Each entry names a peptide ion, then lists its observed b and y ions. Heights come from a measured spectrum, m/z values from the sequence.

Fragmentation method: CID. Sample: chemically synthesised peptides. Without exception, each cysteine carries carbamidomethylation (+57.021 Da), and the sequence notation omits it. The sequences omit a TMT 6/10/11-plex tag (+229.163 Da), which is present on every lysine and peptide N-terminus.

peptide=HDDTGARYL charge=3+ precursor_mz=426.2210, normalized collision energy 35
132.102, 1 [y1]
184.118, 4 [b1++]
241.632, 16 [b2++]
290.166, 7 [y5++]
295.165, 2 [y2]
299.145, 100 [b3++]
340.690, 37 [y6++]
349.669, 36 [b4++]
367.229, 23 [b1]
378.180, 18 [b5++]
398.203, 4 [y7++]
413.698, 3 [b6++]
451.266, 8 [y3]
482.256, 11 [b2]
491.749, 6 [b7++]
522.303, 17 [y4]
573.281, 12 [b8++]
579.325, 65 [y5]
597.283, 12 [b3]
680.373, 27 [y6]
698.331, 2 [b4]
795.400, 4 [y7]

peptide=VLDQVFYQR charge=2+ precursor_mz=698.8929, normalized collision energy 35
303.178, 2 [y2]
329.239, 18 [b1]
442.323, 10 [b2]
466.241, 5 [y3]
557.350, 100 [b3]
613.309, 8 [y4]
685.408, 12 [b4]
712.378, 4 [y5]
784.477, 25 [b5]
840.436, 90 [y6]
931.545, 25 [b6]
955.463, 17 [y7]
1068.547, 30 [y8]
1094.608, 11 [b7]
1222.667, 10 [b8]

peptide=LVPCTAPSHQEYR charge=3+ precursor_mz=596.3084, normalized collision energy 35
175.119, 2 [y1]
338.182, 42 [y2]
343.254, 9 [b1]
366.675, 15 [y5++]
410.191, 4 [y6++]
442.323, 67 [b2]
458.717, 74 [y7++]
467.225, 5 [y3]
494.236, 12 [y8++]
539.375, 11 [b3]
544.760, 5 [y9++]
660.850, 6 [b10++]
673.301, 11 [y11++]
699.406, 12 [b4]
722.836, 8 [y12++]
725.372, 74 [b11++]
732.342, 11 [y5]
800.454, 14 [b5]
806.903, 15 [b12++]
819.374, 11 [y6]
871.491, 39 [b6]
916.427, 100 [y7]
987.464, 6 [y8]
1055.576, 3 [b8]
1088.512, 2 [y9]

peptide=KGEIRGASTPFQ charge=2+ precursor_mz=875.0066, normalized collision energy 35
294.145, 5 [y2]
391.198, 18 [y3]
492.245, 6 [y4]
550.353, 6 [b6++]
585.872, 9 [b7++]
587.428, 32 [b1]
629.388, 16 [b8++]
644.450, 15 [b2]
650.314, 2 [y6]
679.911, 24 [b9++]
707.336, 4 [y7]
728.438, 18 [b10++]
773.492, 100 [b3]
801.972, 97 [b11++]
863.437, 4 [y8]
886.576, 9 [b4]
976.521, 97 [y9]
1042.677, 16 [b5]
1099.699, 2 [b6]
1105.564, 4 [y10]
1162.585, 41 [y11]
1170.736, 7 [b7]
1257.768, 6 [b8]
1358.816, 22 [b9]
1602.937, 4 [b11]

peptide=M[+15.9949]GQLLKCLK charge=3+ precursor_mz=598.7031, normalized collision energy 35
188.642, 1 [y1++]
376.276, 18 [y1]
377.206, 6 [b1]
434.227, 1 [b2]
489.360, 10 [y2]
503.828, 23 [y4++]
560.370, 18 [y5++]
562.286, 8 [b3]
573.359, 16 [b6++]
616.912, 13 [y6++]
649.390, 20 [y3]
653.375, 6 [b7++]
675.370, 4 [b4]
680.941, 9 [y7++]
709.917, 69 [b8++]
788.454, 100 [b5]
1006.648, 3 [y4]
1418.826, 1 [b8]

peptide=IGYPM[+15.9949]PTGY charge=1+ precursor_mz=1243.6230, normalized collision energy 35
400.276, 13 [b2]
437.203, 24 [y4]
563.339, 100 [b3]
584.238, 1 [y5]
660.392, 11 [b4]
681.291, 69 [y6]
807.427, 44 [b5]
844.355, 7 [y7]
901.376, 20 [y8]
904.480, 1 [b6]
1005.528, 20 [b7]
1062.549, 19 [b8]